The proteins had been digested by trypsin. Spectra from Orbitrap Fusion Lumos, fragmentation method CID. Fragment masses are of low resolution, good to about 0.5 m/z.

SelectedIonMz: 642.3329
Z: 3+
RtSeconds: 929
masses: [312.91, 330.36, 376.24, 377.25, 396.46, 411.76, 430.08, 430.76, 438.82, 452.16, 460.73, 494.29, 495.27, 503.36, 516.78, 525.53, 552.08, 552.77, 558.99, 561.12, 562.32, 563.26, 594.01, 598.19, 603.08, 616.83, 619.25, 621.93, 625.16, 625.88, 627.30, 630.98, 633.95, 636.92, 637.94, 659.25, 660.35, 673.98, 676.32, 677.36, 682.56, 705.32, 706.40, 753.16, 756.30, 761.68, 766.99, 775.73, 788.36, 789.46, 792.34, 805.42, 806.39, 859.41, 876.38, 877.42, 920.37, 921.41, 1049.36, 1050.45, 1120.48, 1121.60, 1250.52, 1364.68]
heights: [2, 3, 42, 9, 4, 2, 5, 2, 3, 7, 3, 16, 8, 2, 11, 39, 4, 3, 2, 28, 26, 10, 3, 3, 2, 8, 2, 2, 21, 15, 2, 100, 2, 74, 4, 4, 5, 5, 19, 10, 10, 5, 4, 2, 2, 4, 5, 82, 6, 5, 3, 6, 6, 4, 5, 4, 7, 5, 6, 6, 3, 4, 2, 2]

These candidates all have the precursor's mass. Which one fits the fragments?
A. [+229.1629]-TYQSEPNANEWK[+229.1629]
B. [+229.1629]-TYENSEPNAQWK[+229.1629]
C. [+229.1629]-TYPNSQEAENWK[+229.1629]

C = [+229.1629]-TYPNSQEAENWK[+229.1629].

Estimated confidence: firm
Fragment assignments: 376.24 = y_1, 377.25 = y_1 13C, 438.82 = y_5++, 460.73 = b_6++, 494.29 = b_2, 525.53 = b_7++, 561.12 = b_8++, 562.32 = y_2, 563.26 = y_2 13C, 625.16 = b_9++, 676.32 = y_3, 682.56 = b_10++, 705.32 = b_4, 775.73 = b_11++, 788.36 = y_4-NH3, 792.34 = b_5, 805.42 = y_4, 859.41 = y_5-NH3, 876.38 = y_5, 877.42 = y_5 13C, 920.37 = b_6, 1049.36 = b_7, 1120.48 = b_8